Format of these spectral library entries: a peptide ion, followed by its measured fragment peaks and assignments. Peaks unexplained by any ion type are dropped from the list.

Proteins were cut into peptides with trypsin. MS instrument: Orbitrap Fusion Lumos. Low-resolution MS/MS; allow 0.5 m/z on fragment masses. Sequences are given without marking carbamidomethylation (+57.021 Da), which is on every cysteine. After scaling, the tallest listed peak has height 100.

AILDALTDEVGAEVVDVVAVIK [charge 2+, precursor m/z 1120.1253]
• MZ 185.12 | int 8 | ion b2
• MZ 385.29 | int 7 | ion a4
• MZ 413.27 | int 18 | ion b4
• MZ 430.36 | int 17 | ion y4
• MZ 456.30 | int 17 | ion a5
• MZ 484.30 | int 35 | ion b5
• MZ 529.34 | int 17 | ion y5
• MZ 569.45 | int 6 | ion a6
• MZ 571.33 | int 7 | ion y11^2+
• MZ 597.35 | int 14 | ion b6
• MZ 628.44 | int 18 | ion y6
• MZ 670.34 | int 16 | ion a7
• MZ 680.46 | int 6 | ion b7-18
• MZ 698.38 | int 10 | ion b7
• MZ 743.43 | int 15 | ion y7
• MZ 795.52 | int 6 | ion b8-18
• MZ 813.46 | int 7 | ion b8
• MZ 842.59 | int 10 | ion y8
• MZ 924.64 | int 5 | ion y9-17
• MZ 941.56 | int 19 | ion y9
• MZ 942.49 | int 7 | ion b9
• MZ 1013.48 | int 8 | ion a10
• MZ 1070.68 | int 19 | ion y10
• MZ 1141.75 | int 16 | ion y11
• MZ 1198.70 | int 100 | ion y12
• MZ 1297.80 | int 37 | ion y13
• MZ 1408.81 | int 6 | ion y14-18
• MZ 1426.83 | int 19 | ion y14
• MZ 1541.88 | int 33 | ion y15
• MZ 1642.91 | int 57 | ion y16
• MZ 1756.00 | int 19 | ion y17
• MZ 1827.13 | int 6 | ion y18
• MZ 1942.12 | int 5 | ion y19
Assignment confidence: almost certain

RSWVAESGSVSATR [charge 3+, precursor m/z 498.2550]
• MZ 276.22 | int 19 | ion y2
• MZ 347.31 | int 21 | ion y3
• MZ 428.39 | int 25 | ion b8-18^2+
• MZ 430.38 | int 20 | ion b3
• MZ 434.31 | int 100 | ion y4
• MZ 501.36 | int 19 | ion a4
• MZ 529.39 | int 72 | ion b4
• MZ 533.30 | int 47 | ion y5
• MZ 572.43 | int 20 | ion a5
• MZ 600.41 | int 79 | ion b5
• MZ 620.44 | int 46 | ion y6
• MZ 625.50 | int 18 | ion y12^2+
• MZ 677.43 | int 50 | ion y7
• MZ 729.42 | int 69 | ion b6
• MZ 764.38 | int 81 | ion y8
• MZ 816.53 | int 18 | ion b7
• MZ 873.46 | int 26 | ion b8
• MZ 893.50 | int 22 | ion y9
• MZ 960.49 | int 29 | ion b9
Assignment confidence: almost certain

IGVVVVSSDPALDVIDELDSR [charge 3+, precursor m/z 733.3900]
• MZ 262.17 | int 20 | ion y2
• MZ 369.32 | int 17 | ion b4
• MZ 440.40 | int 12 | ion a5
• MZ 468.35 | int 29 | ion b5
• MZ 477.42 | int 13 | ion b10^2+
• MZ 490.33 | int 13 | ion y4
• MZ 567.39 | int 21 | ion b6
• MZ 619.38 | int 38 | ion y5
• MZ 716.39 | int 19 | ion y6-18
• MZ 847.49 | int 100 | ion y7
• MZ 856.43 | int 44 | ion b9
• MZ 906.67 | int 14 | ion y17-18^2+
• MZ 946.54 | int 29 | ion y8
• MZ 1014.55 | int 16 | ion y19^2+
• MZ 1024.57 | int 36 | ion b11
• MZ 1044.53 | int 13 | ion y9-17
• MZ 1061.55 | int 66 | ion y9
• MZ 1119.66 | int 14 | ion b12-18
• MZ 1174.63 | int 19 | ion y10
• MZ 1252.75 | int 36 | ion b13
• MZ 1342.75 | int 14 | ion y12
• MZ 1351.89 | int 12 | ion b14
Assignment confidence: almost certain